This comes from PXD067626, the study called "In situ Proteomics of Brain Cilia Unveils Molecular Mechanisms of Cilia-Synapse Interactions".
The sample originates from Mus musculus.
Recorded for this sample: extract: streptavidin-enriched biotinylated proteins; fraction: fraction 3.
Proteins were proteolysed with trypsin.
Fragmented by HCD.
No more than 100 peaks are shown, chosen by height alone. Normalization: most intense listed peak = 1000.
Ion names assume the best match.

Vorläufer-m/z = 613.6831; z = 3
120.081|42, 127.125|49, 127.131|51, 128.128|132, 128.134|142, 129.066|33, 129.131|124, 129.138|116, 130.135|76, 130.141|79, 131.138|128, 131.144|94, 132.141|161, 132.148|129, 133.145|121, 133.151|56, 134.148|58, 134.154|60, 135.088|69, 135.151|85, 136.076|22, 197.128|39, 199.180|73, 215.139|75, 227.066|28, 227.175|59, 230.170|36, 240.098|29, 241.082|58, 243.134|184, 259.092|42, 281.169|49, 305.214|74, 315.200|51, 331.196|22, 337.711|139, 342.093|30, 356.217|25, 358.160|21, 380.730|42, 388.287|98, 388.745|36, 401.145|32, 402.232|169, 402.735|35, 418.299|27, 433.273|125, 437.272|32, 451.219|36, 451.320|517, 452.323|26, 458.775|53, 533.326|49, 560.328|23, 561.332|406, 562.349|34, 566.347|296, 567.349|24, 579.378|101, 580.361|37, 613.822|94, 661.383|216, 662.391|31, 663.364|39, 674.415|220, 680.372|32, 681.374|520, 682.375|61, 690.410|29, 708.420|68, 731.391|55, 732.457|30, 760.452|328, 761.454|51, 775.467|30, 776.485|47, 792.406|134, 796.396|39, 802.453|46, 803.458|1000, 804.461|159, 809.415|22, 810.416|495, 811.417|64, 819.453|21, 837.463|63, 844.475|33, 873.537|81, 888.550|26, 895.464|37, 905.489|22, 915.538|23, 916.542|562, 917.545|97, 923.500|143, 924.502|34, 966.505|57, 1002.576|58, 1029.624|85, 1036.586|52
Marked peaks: y1 at 451.320, y2 at 566.347, y3 at 681.374, y4 at 810.416, y5 at 923.500, y6 at 1036.586, b1 at 433.273, b2 at 561.332, b3 at 674.415, b4 at 803.458, b5 at 916.542, b6 at 1029.624, y3-H2O at 663.364, y4-H2O at 792.406, y5-H2O at 905.489, a4 at 775.467, a5 at 888.550, internal-LL-CO at 199.180, internal-LE-CO at 215.139, internal-LL at 227.175, internal-LE at 243.134, internal-LEL at 356.217, internal-LED at 358.160, cleaved tag at 305.214, tag reporter at 127.125, tag reporter at 127.131, tag reporter at 128.128, tag reporter at 128.134, tag reporter at 129.131, tag reporter at 129.138, tag reporter at 130.135, tag reporter at 130.141, tag reporter at 131.138, tag reporter at 131.144, tag reporter at 132.141, tag reporter at 132.148, tag reporter at 133.145, tag reporter at 133.151, tag reporter at 134.148, tag reporter at 134.154, tag reporter at 135.151, y1 iso1 at 452.323, y2 iso1 at 567.349, y3 iso1 at 682.375, b4 iso1 at 804.461, y4 iso1 at 811.417, b5 iso1 at 917.545, y5 iso1 at 924.502
Suggested sequence: (tmtpro)-QQLELLEDDK(tmtpro)
Conf.: confident, 99%
Mods: a TMTpro tag on the N-terminus and a TMTpro tag on K10
Molecular formula: C68[13C]14H137N15[15N]4O27
Cleavages seen: 9 of 9
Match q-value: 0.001
From protein: Shootin-1 (Shtn1, Q8K2Q9)
Neutral mass: 1838.027 Da
Residues whose order the peaks leave open: none